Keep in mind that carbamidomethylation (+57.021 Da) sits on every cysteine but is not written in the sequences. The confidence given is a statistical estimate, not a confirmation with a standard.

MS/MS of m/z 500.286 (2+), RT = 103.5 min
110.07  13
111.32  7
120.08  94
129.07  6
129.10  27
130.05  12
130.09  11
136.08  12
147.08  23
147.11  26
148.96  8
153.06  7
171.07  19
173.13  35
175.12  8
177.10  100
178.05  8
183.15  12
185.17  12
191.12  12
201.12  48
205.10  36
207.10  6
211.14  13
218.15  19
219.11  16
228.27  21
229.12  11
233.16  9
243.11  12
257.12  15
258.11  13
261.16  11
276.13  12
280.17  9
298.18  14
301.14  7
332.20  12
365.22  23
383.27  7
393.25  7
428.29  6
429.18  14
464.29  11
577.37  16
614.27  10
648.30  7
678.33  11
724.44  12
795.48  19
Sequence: GFAFIVFAK [99%]
Modified residues: none
Elemental formula: C52H74N10O10
Intensity explained: 58%
Bond coverage: 7 of 8
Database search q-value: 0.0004
Fragment matches: a2 177.10, F immonium 120.08, y2-NH3 201.12, b2 205.10, y1-H2O 129.10, y1 147.11, y3 365.22, y7 795.48, y2 218.15, y5 577.37, int FA 219.11, int FA-CO 191.12, b3 276.13, y6 724.44, int AFI 332.20, y4 464.29, int FI 261.16, y1-NH3 130.09, int FI-CO 233.16

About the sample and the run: Source organism: Temnothorax nylanderi. Haemolymph in ammonium bicarbonate, reduced (DTT), alkylated (iodoacetamide), LysC/trypsin digested, C18 StageTip; nanoLC 50 cm C18, 90 min gradient, Orbitrap Exploris 480 Top20 DDA with HCD. Enzyme used for proteolysis: trypsin. Spectra were acquired by HCD fragmentation.